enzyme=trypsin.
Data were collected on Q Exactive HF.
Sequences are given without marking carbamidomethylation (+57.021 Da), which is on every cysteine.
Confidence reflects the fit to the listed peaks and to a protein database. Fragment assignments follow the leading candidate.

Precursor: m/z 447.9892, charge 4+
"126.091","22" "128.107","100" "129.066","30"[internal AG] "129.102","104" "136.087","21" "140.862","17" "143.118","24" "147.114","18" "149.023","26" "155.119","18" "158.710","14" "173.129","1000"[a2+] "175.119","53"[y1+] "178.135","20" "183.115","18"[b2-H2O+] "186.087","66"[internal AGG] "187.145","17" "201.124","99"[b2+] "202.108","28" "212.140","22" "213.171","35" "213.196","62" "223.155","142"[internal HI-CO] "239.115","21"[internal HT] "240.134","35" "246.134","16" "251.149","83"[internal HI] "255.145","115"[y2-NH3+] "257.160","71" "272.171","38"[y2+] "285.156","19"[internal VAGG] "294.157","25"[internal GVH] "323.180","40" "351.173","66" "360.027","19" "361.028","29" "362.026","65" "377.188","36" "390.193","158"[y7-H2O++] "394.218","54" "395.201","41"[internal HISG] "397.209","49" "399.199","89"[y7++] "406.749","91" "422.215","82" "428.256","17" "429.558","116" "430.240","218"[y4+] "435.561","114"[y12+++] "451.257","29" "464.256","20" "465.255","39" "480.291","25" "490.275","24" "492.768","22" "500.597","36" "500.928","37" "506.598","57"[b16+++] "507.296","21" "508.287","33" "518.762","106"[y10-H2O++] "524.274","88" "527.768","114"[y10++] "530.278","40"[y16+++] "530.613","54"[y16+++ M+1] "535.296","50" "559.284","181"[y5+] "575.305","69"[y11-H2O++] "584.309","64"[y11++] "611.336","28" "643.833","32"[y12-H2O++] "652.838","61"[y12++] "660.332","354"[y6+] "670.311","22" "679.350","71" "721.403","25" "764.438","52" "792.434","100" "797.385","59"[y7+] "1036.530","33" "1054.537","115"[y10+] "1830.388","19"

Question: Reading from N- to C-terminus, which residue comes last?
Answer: Arginine, i.e. R.

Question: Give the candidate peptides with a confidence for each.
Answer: TVAGGVHISGLHTESAPR
Certainty: 99%
Competing matches: n/a